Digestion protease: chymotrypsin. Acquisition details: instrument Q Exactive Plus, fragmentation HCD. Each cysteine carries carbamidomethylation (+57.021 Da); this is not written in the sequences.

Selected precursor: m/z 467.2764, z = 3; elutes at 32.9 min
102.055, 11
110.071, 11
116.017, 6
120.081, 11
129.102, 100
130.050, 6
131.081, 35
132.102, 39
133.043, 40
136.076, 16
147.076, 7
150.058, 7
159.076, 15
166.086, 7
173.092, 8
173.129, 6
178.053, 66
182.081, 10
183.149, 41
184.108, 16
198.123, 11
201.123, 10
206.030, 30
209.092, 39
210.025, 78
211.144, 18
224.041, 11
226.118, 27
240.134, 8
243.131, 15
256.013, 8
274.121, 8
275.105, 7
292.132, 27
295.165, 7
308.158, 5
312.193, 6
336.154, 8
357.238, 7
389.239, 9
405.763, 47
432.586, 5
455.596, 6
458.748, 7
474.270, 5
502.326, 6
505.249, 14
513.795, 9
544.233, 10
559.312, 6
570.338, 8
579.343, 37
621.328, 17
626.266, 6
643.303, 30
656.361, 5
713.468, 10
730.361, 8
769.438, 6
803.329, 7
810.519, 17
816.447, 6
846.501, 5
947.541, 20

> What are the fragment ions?
132.102  y1 +L
389.239  y3 +KE
502.326  y4 +I
846.501  y7 +SEK
947.541  y8 +T
474.270  y8²⁺
579.343  y10²⁺ +PI
570.338  b10²⁺
243.131  y2-H2O
226.118  b2-NH3
102.055  immonium E

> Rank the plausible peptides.
* NKPITSEKIKEL: high

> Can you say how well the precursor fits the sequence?
The expected m/z is 467.2767, making the error -0.6 ppm.

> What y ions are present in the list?
y1, y3, y4, y7, y8 and y10.

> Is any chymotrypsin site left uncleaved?
The peptide contains none.